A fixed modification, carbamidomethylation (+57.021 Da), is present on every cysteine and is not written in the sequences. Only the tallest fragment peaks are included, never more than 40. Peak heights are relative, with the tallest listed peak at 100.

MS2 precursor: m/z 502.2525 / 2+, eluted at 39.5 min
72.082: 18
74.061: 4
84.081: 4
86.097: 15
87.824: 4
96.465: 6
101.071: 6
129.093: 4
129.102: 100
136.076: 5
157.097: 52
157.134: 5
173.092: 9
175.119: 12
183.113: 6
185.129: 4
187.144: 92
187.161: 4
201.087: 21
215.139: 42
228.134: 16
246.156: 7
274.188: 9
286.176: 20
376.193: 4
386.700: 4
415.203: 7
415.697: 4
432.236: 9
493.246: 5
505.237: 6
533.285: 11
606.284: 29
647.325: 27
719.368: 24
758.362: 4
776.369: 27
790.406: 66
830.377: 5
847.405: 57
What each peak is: y1+ = 175.119 | y2+ = 246.156 | y3+ = 432.236 | y4+ = 533.285 | y5+ = 647.325 | y6+ = 776.369 | y7+ = 847.405 | b2+ = 157.097 | b3+ = 228.134 | y7-NH3+ = 830.377 | y7-NH3++ = 415.697 | a2+ = 129.102 | precursor-H2O++ = 493.246 | int. AE-CO = 173.092 | int. AE = 201.087 | imm. V = 72.082 | imm. T = 74.061
Peptide: GVAENTWAR 0.99
PTMs: none; Precursor error: +2.1 ppm; Explained intensity: 51%; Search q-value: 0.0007; Protein's organism: Pristionchus pacificus; Order not shown by the fragments: G1-V2
Further peaks fit a co-eluting peptide: TLALTENSR, 2+, precursor 502.77. Ions: b2+ = 215.139 | b3+ = 286.176 | y3+ = 376.193 | y4+ = 505.237 | y5+ = 606.284 | y6+ = 719.368 | y7+ = 790.406

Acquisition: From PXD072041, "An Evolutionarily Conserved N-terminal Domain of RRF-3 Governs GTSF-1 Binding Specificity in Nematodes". The study's record names Caenorhabditis briggsae and Pristionchus pacificus. Sample details: material: whole animals (gravid adults); genotype: wild type; treatment: IgG control (rabbit IgG); time: adult; extract: immunoprecipitation. The sample was digested using trypsin. Recorded with HCD fragmentation (instrument: Q Exactive Plus).